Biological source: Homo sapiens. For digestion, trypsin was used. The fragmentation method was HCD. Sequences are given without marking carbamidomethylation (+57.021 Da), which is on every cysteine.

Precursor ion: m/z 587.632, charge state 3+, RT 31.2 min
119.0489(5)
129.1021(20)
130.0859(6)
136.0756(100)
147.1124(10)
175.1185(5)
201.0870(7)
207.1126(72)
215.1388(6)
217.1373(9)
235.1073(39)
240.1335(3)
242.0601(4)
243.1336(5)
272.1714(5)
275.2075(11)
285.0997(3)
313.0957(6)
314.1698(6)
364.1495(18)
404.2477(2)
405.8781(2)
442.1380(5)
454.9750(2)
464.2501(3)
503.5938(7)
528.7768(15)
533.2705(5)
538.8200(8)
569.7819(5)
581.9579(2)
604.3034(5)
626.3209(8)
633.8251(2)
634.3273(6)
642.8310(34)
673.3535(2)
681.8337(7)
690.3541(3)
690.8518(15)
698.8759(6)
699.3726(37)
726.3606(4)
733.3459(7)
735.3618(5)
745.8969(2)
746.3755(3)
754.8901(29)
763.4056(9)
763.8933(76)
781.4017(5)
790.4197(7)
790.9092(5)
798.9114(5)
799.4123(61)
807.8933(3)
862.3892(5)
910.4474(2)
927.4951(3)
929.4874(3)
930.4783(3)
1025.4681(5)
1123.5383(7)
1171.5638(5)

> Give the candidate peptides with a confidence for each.
YAELLDEHRTEQ[Deamidated]KK
Assignment confidence: very strong, 99%
Other possibilities: nothing close

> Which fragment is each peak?
* 136.0756 = imm(Y)
* 763.8933 = y_12^2
* 207.1126 = a_2
* 799.4123 = y_13^2
* 235.1073 = b_2
* 699.3726 = y_11^2
* 642.8310 = y_10^2
* 754.8901 = y_12-18^2
* 129.1021 = y_1-18
* 364.1495 = b_3
* 690.8518 = y_11-17^2
* 528.7768 = y_8^2
* 275.2075 = y_2
* 147.1124 = y_1
* 201.0870 = internal AE
* 215.1388 = internal EL-28
* 130.0859 = y_1-17
* 314.1698 = internal AEL
* 1171.5638 = y_9
* 243.1336 = internal EL
* 464.2501 = y_7^2
* 927.4951 = y_7
* 807.8933 = b_13^2
* 404.2477 = y_3
* 581.9579 = parent-17^3
* 633.8251 = y_10-18^2